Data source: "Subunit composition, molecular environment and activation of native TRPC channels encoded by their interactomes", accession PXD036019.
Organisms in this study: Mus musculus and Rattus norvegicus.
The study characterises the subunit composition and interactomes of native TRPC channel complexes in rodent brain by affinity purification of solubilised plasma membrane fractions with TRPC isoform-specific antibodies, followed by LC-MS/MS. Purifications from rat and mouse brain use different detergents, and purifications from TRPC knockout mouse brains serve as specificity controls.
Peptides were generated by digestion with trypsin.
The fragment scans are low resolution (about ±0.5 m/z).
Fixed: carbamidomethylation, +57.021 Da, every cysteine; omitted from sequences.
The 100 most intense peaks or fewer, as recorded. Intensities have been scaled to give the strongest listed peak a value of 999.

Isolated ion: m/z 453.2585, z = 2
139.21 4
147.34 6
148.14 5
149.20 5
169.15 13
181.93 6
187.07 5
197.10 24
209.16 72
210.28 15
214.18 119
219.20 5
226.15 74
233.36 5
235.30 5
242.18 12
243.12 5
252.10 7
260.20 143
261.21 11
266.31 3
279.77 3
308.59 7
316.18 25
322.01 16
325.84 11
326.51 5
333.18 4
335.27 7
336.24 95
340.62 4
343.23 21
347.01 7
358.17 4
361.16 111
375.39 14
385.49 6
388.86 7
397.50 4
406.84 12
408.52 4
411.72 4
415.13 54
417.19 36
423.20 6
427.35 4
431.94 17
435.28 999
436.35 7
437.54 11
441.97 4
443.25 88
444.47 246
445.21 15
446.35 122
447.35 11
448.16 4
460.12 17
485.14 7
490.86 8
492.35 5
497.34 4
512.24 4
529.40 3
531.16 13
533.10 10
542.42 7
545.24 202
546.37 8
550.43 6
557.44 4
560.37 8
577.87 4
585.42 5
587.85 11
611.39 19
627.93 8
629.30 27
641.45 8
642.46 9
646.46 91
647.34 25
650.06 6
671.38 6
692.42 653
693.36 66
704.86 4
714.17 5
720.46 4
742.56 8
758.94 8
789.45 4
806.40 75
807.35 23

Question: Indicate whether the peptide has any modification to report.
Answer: No modifications to list.

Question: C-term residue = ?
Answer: K, lysine.

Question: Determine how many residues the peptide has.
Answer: 8 residues.

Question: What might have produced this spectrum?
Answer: VNFVADIK
P(correct): 99%

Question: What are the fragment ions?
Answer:
m/z 197.10: b2-NH3
m/z 214.18: b2
m/z 260.20: y2
m/z 343.23: b3-H2O
m/z 361.16: b3
m/z 443.25: b4-NH3
m/z 444.47: precursor-H2O^2+
m/z 446.35: y4
m/z 447.35: y4 isotope
m/z 545.24: y5
m/z 546.37: y5 isotope
m/z 629.30: b6-NH3
m/z 646.46: b6
m/z 647.34: b6 isotope
m/z 692.42: y6
m/z 693.36: y6 isotope
m/z 806.40: y7
m/z 807.35: y7 isotope

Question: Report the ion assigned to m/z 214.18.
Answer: m/z 214.18 represents b2, namely the first 2 residues (VN), charge 1+.